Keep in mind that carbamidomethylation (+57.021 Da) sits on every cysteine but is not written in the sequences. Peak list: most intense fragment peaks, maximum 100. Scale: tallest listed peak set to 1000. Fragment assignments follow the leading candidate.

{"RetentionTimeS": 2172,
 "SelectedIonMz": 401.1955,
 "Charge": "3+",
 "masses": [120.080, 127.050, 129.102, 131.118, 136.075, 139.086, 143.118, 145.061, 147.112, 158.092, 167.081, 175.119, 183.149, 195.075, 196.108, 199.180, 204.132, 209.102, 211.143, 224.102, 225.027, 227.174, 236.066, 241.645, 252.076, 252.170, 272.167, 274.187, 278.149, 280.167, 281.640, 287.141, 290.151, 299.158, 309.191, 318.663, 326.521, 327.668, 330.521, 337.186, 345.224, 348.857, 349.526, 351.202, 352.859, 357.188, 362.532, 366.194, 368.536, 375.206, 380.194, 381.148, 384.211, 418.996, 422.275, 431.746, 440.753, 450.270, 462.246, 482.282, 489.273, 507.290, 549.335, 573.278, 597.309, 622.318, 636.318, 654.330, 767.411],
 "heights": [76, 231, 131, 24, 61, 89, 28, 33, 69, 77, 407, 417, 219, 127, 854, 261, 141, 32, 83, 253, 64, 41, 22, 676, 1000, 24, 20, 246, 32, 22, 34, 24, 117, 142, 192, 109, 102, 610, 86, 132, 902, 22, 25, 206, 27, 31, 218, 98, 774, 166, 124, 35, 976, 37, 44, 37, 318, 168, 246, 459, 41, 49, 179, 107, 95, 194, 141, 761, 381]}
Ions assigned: 175.119 is y_1 +R, 274.187 is y_2 +V, 345.224 is y_3 +A, 482.282 is y_4 +H, 241.645 is y_4++, 597.309 is y_5 +D, 299.158 is y_5++, 654.330 is y_6 +G, 327.668 is y_6++, 767.411 is y_7 +L, 384.211 is y_7++, 440.753 is y_8++ +L, 326.521 is y_9+++ +P, 225.027 is b_2 +GS[Phospho], 158.092 is y_1-NH3, 290.151 is y_5-H2O++, 636.318 is y_6-H2O, 318.663 is y_6-H2O++, 375.206 is y_7-H2O++, 431.746 is y_8-H2O++, 127.050 is b_2-H3PO4, 224.102 is b_3-H3PO4, 337.186 is b_4-H3PO4, 450.270 is b_5-H3PO4, 507.290 is b_6-H3PO4, 622.318 is b_7-H3PO4, 380.194 is b_8-H3PO4++, 368.536 is p-H3PO4+++, 183.149 is internal-PL-CO, 199.180 is internal-LL-CO, 209.102 is internal-HA, 211.143 is internal-PL, 227.174 is internal-LL, 381.148 is internal-GDHA
Possible identities:
1. GS[Phospho]PLLGDHAVR	99%
Modified residues: phosphorylation on S2
Theoretical neutral mass: 1200.5652 Da
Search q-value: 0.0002
Source protein: Protein FAM117A (FAM117A, Q9C073)
Residues: 177-187
Protein's organism: Homo sapiens
Order not fixed by the main ion series: G1-S2

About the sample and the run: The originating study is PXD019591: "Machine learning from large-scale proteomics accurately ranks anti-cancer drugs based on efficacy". Sample from Homo sapiens. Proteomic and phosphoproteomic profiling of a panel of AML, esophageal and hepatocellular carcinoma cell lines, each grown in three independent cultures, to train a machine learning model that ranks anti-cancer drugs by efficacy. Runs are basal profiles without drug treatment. Recorded for this sample: material: cancer cell line. Enzyme used for proteolysis: trypsin. The peptides were measured on Q Exactive Plus.